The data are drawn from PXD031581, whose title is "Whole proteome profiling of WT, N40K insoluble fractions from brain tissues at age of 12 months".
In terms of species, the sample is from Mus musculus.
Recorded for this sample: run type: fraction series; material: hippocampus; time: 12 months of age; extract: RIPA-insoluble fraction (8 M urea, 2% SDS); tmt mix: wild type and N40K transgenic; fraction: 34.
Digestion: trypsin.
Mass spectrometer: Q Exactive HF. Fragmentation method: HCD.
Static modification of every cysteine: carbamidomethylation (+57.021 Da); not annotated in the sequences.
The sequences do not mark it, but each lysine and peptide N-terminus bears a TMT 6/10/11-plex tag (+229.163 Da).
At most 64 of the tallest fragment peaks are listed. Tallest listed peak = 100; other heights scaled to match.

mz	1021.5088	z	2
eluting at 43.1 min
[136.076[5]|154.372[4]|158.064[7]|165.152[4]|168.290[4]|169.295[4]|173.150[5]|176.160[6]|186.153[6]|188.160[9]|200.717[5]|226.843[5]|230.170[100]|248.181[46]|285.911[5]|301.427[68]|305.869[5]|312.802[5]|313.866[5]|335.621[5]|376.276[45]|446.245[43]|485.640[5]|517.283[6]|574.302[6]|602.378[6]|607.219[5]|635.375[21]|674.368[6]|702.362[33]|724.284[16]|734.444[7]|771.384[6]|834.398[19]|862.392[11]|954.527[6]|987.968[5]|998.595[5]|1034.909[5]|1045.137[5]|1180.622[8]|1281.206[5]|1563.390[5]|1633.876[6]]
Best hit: TDAGQCPEGYVCVK
P(correct): 99%
Mods: only the fixed ones
Elemental formula: C81[13C]8H142N20[15N]2O28S2
Monoisotopic mass: 2041.0014 Da
Error: +0.8 ppm
Species: Mus musculus
Measured neutral mass: 2041.003 Da
Stretches of unproven order: T1-D2, P7-E8, G9-Y10, C12-V13
Fragment ions:
imm(Y)	136.076
whole tag	230.170
y1	376.276
b2	446.245
b3	517.283
b4	574.302
y3	635.375
a5	674.368
b5	702.362
y4	734.444
a6	834.398
b6	862.392
y6	954.527
y8	1180.622